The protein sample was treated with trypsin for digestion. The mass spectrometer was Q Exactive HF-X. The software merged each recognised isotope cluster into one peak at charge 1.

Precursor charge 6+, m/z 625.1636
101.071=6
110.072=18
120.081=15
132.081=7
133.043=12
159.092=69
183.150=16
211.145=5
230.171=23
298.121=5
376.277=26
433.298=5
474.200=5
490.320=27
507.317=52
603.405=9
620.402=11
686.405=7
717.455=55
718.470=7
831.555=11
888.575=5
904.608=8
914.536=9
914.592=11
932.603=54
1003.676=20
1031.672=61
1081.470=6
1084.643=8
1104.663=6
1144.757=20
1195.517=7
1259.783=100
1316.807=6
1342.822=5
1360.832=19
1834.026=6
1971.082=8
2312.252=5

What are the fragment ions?
- y1 +K[TMT6plex], 376.277
- y2 +M, 507.317
- y3 +I, 620.402
- y4 +P, 717.455
- b2 +[TMT6plex]-MK[TMT6plex], 718.470
- b3 +L, 831.555
- b4 +T, 932.603
- b5 +V, 1031.672
- b6 +I, 1144.757
- b7 +D, 1259.783
- b8 +T, 1360.832
- b13, 1834.026
- b14 +H, 1971.082
- b17 +INN, 2312.252
- b4-18, 914.592
- b8-18, 1342.822
- a4, 904.608
- a5, 1003.676
- internal PI-28, 183.150
- internal PI, 211.145
- internal PGFGD, 474.200
- immonium Q, 101.071
- immonium H, 110.072
- immonium F, 120.081
- immonium C(cam), 133.043
- immonium W, 159.092
- intact tag, 230.171

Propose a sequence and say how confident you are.
[TMT6plex]-MK[TMT6plex]LTVIDTPGFGDHINNENC[Carbamidomethyl]WQPIMK[TMT6plex]
Confidence: 0.99

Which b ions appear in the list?
b2, b3, b4, b5, b6, b7, b8, b13, b14 and b17.

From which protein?
Septin-9 (SEPTIN9, Q9UHD8), residues 356 to 381.

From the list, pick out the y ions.
y1, y2, y3 and y4.

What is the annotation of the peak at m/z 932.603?
The ion b4 accounts for m/z 932.603: the first 4 residues (MKLT), charge 1+.